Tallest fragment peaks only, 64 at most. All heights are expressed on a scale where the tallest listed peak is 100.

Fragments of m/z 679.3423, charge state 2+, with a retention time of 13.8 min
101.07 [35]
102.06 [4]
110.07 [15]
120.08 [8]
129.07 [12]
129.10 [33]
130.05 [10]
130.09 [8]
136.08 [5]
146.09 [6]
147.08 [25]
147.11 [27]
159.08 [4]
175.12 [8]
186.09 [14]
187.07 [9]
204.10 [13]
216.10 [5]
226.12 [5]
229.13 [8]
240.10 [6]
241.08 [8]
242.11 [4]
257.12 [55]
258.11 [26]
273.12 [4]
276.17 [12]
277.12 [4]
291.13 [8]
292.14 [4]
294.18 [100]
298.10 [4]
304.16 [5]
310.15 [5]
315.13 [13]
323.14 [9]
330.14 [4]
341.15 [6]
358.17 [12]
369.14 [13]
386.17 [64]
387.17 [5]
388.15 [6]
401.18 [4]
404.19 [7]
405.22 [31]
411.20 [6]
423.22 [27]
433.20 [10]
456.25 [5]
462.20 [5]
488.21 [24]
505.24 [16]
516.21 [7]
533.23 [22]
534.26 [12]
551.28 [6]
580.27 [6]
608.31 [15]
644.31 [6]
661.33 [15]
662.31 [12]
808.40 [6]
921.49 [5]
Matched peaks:
y1 147.08
y2 204.10
y3 291.13
b3 310.15
b4 411.20
y1-18 129.07
y1-17 130.05
y2-18 186.09
y2-17 187.07
y3-18 273.12
y4-18 401.18
b3-18 292.14
b7-18 808.40
b8-18 921.49
imm Q 101.07
imm H 110.07
Proposed peptide: ATHTQK[Carboxymethyl]TIQSGQ
Confidence: 40%
Precursor neutral mass: 1356.670 Da

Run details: Species in the dataset: Caenorhabditis elegans and Homo sapiens. Digestion enzyme: trypsin. The fragmentation method was HCD, and the measurements were made on Q Exactive HF.